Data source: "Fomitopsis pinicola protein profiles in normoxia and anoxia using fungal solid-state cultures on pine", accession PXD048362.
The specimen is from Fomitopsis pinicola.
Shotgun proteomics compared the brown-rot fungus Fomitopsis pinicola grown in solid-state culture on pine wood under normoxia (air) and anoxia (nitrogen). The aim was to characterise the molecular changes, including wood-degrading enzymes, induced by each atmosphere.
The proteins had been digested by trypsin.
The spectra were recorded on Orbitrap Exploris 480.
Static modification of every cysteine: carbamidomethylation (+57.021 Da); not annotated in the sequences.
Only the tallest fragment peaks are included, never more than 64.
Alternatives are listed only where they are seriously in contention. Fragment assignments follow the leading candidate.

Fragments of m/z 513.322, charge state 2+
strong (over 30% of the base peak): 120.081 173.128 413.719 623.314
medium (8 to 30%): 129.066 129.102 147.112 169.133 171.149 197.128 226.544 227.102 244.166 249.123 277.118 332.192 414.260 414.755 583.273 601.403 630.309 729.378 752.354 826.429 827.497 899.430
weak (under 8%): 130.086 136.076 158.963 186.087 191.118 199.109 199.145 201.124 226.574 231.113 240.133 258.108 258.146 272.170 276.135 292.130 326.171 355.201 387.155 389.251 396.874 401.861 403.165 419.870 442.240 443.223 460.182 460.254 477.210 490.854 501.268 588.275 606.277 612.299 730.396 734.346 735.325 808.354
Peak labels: 129.102 y1-H2O; 130.086 y1-NH3; 147.112 y1; 171.149 a2; 199.145 b2; 389.251 y4; 414.260 y8^2+; 601.403 y6; 827.497 y8
Best hit: VVPEVLGGKK
Probability: 90%
Explained intensity: 15%; Source protein: Cytochrome b5 heme-binding domain-containing protein (FOMPIDRAFT_1138891, S8ERQ4); Neutral mass: 1024.629 Da
Likely also present: GAFEYQGQK, 2+, precursor 514.25. Ions: 129.066 b2; 276.135 b3; 332.192 y3; 460.254 y4; 623.314 y5; 752.354 y6; 899.430 y7